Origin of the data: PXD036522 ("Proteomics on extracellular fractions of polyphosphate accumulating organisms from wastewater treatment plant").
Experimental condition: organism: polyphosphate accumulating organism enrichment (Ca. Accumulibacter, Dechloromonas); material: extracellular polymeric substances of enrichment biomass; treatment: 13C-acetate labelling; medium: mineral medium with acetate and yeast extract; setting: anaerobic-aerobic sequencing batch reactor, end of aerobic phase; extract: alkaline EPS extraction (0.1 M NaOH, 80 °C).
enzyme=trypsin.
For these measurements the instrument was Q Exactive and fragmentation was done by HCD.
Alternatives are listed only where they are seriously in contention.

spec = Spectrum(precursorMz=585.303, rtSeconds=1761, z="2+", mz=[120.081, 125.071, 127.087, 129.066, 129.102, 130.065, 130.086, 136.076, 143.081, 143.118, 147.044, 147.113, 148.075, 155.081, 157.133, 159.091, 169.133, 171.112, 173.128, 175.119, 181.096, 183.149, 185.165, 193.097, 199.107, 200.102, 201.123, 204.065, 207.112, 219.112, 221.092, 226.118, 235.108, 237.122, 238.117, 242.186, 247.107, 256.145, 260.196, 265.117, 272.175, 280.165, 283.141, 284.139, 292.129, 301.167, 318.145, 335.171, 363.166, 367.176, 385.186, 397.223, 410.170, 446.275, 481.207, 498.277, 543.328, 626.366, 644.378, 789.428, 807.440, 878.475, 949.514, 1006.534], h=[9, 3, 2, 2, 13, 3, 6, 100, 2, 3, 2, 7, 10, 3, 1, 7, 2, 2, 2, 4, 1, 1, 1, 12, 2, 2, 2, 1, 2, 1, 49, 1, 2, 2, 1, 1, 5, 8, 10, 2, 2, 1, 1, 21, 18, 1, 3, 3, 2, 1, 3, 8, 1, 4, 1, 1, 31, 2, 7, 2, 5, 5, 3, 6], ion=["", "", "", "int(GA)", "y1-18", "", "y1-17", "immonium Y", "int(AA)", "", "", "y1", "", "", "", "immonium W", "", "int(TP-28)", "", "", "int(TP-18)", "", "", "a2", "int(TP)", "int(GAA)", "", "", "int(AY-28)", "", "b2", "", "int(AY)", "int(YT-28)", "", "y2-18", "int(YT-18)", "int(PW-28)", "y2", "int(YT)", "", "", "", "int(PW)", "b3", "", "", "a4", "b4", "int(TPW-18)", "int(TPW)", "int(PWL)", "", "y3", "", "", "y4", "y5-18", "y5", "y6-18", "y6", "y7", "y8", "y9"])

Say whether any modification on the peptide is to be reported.
The answer is no.

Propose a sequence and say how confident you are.
YGAAYTPWLK (confident)

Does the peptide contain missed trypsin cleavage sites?
The peptide contains none.

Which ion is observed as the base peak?
The signal at m/z 136.076 is annotated immonium Y: the immonium ion of tyrosine.

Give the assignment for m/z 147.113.
The m/z 147.113 peak is y1, meaning the last residue (K), charge 1+.